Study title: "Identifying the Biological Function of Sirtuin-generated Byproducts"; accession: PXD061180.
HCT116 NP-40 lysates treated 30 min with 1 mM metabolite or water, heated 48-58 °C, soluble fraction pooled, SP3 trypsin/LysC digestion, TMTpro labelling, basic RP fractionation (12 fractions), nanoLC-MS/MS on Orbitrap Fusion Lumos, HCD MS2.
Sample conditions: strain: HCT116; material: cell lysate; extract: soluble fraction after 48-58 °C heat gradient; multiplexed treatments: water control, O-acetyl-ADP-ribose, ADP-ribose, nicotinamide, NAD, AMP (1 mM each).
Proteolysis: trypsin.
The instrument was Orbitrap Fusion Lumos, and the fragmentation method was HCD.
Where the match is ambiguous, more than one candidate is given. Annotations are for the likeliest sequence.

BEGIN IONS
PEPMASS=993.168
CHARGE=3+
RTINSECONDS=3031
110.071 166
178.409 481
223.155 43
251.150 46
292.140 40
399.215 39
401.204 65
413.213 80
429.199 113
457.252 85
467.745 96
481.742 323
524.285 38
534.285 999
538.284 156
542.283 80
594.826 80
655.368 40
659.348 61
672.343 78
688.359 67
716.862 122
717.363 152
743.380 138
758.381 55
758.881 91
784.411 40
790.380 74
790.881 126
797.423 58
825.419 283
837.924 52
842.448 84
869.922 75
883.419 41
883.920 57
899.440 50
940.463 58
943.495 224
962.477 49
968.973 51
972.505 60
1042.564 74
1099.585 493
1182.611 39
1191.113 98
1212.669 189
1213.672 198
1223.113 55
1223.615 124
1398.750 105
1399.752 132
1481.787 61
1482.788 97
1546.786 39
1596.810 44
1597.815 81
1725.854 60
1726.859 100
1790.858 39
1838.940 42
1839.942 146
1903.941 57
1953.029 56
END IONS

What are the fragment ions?
  457.252 y5
  672.343 y7 +SQ
  743.380 y8 +A
  842.448 y9 +V
  943.495 y10 +T
  1042.564 y11 +V
  1099.585 y12 +G
  1212.669 y13 +L
  1398.750 y14 +W
  534.285 b2 +[TMTpro]-ND
  688.359 b4 +PG
  825.419 b5 +H
  413.213 b5^2+
  962.477 b6 +H
  481.742 b6^2+
  538.284 b7^2+ +I
  594.826 b8^2+ +I
  659.348 b9^2+ +E
  716.862 b10^2+ +D
  790.380 b11^2+ +M[Oxidation]
  883.419 b12^2+ +W
  1481.787 y15-CH4SO
  1596.810 y16-CH4SO
  1725.854 y17-CH4SO
  1838.940 y18-CH4SO
  797.423 a5
  223.155 int(HI-CO)
  251.150 int(HI)
  292.140 int(PGH)
  429.199 int(PGHH)
  542.283 int(PGHHI)
  655.368 int(PGHHII)
  110.071 imm H
  717.363 b10^2+ iso1
  790.881 b11^2+ iso1
  883.920 b12^2+ iso1
  1213.672 y13 iso1
  1399.752 y14 iso1
  1482.788 y15-CH4SO iso1
  1597.815 y16-CH4SO iso1
  1726.859 y17-CH4SO iso1

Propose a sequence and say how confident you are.
1) [TMTpro]-NDPGHHIIEDM[Oxidation]WLGVTVASQGPAGR | 99%

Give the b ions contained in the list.
b2, b4, b5, b6, b7, b8, b9, b10, b11 and b12.

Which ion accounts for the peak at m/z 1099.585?
The peak at m/z 1099.585 is assigned to y12, which represents the last 12 residues (GVTVASQGPAGR), charge 1+.

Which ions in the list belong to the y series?
y5, y7, y8, y9, y10, y11, y12, y13 and y14.

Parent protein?
Integrin alpha-3 (ITGA3, P26006), residues 112 to 136.